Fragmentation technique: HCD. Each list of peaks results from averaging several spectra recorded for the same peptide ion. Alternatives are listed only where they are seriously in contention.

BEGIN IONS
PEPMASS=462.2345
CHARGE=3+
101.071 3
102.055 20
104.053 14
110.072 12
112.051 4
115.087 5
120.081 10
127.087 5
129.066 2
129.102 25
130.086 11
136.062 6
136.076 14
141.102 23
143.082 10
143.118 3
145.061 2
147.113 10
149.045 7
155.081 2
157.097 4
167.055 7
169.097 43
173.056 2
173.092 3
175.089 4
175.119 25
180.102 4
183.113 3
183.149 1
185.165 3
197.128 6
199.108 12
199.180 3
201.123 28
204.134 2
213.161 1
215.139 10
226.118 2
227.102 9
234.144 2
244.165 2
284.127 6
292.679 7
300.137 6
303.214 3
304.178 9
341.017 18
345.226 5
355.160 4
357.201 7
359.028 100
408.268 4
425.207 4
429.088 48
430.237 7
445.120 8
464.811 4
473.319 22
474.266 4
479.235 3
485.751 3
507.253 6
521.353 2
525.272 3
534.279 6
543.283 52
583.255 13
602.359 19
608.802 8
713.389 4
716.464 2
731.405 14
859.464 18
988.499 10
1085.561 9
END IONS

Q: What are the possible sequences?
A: PAMPEGAEEGIRK, 99%

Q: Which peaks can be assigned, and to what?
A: 543.283 y10^2, 169.097 b2, 129.102 y1-H2O, 141.102 a2, 473.319 y4, 102.055 Imm-E, 602.359 y5, 859.464 y8, 731.405 y6, 104.053 Imm-M, 583.255 b6, 130.086 y1-NH3, 147.113 y1, 988.499 y9, 1085.561 y10, 608.802 y11^2, 357.201 y6-H2O^2, 292.679 y5-H2O^2, 430.237 y8^2, 534.279 y10-H2O^2, 284.127 int. PEG, 300.137 b3, 355.160 int. PEGA, 713.389 y6-H2O, 485.751 y9-H2O^2, 303.214 y2

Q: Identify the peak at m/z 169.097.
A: m/z 169.097 is labelled b2, which refers to the first 2 residues (PA), charge 1+.